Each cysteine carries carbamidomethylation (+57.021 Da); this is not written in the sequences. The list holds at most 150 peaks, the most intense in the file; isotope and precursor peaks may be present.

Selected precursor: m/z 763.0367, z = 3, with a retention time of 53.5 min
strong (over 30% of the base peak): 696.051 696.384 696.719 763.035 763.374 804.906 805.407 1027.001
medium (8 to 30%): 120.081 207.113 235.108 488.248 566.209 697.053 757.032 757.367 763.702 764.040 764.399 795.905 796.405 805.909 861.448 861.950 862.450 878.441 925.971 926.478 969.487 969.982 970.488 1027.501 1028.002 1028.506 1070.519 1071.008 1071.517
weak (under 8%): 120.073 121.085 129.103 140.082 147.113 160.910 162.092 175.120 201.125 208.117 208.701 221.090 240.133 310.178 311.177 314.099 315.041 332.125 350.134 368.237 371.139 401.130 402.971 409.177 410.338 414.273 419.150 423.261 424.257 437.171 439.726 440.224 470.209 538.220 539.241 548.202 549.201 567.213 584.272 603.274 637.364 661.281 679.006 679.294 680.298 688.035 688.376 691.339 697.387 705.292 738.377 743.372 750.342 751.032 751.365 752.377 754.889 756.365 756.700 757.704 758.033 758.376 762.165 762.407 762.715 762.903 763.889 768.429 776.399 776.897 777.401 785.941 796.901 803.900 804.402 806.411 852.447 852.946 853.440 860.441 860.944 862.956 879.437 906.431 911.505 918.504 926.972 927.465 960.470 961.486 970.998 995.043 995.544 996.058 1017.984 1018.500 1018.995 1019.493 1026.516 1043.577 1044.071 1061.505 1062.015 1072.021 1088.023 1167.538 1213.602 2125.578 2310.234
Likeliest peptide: FSDSEIGGITIAWKFDSQ[Deamidated]ER 0.99
Formula: C102H151N25O35; Monoisotopic mass: 2286.0804 Da; Mass error: +3.4 ppm; Intensity explained: 59%; Bonds covered: 10 of 19; Protein match: Signal transducer and activator of transcription 5B (STAT5B, P51692); Protein positions: 619-638; Organism: Homo sapiens
Peak labels: 175.120 y1 +R | 1167.538 y9 | 584.272 y9(2+) | 691.339 y11(2+) +TI | 776.399 y13(2+) +GI | 804.906 y14(2+) +G | 861.448 y15(2+) +I | 925.971 y16(2+) +E | 969.487 y17(2+) +S | 1027.001 y18(2+) +D | 1070.519 y19(2+) +S | 235.108 b2 +FS | 350.134 b3 +D | 437.171 b4 +S | 566.209 b5 +E | 679.294 b6 +I | 906.431 b9 +GGI | 795.905 y14-H2O(2+) | 852.447 y15-H2O(2+) | 960.470 y17-H2O(2+) | 1017.984 y18-H2O(2+) | 1018.500 y18-NH3(2+) | 1061.505 y19-H2O(2+) | 1062.015 y19-NH3(2+) | 332.125 b3-H2O | 548.202 b5-H2O | 661.281 b6-H2O | 207.113 a2 | 538.220 a5 | 757.032 parent-H2O(3+) | 763.035 parent(3+) | 120.081 imm F | 121.085 imm F isotope | 208.117 a2 isotope | 549.201 b5-H2O isotope | 567.213 b5 isotope | 680.298 b6 isotope | 757.367 parent-H2O(3+) isotope | 757.704 parent-H2O(3+) 2nd isotope | 758.033 parent-H2O(3+) 3rd isotope | 763.374 parent(3+) isotope | 763.702 parent(3+) 2nd isotope | 764.040 parent(3+) 3rd isotope | 776.897 y13(2+) isotope | 777.401 y13(2+) 2nd isotope | 796.405 y14-H2O(2+) isotope | 796.901 y14-H2O(2+) 2nd isotope | 805.407 y14(2+) isotope | 805.909 y14(2+) 2nd isotope | 806.411 y14(2+) 3rd isotope | 852.946 y15-H2O(2+) isotope | 861.950 y15(2+) isotope | 862.450 y15(2+) 2nd isotope | 862.956 y15(2+) 3rd isotope | 926.478 y16(2+) isotope | 926.972 y16(2+) 2nd isotope | 969.982 y17(2+) isotope | 970.488 y17(2+) 2nd isotope | 1018.995 y18-NH3(2+) isotope | 1019.493 y18-NH3(2+) 2nd isotope | 1027.501 y18(2+) isotope | 1028.002 y18(2+) 2nd isotope | 1028.506 y18(2+) 3rd isotope

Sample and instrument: In terms of species, the sample is from Homo sapiens. The protease here was trypsin. Dissociation method: HCD.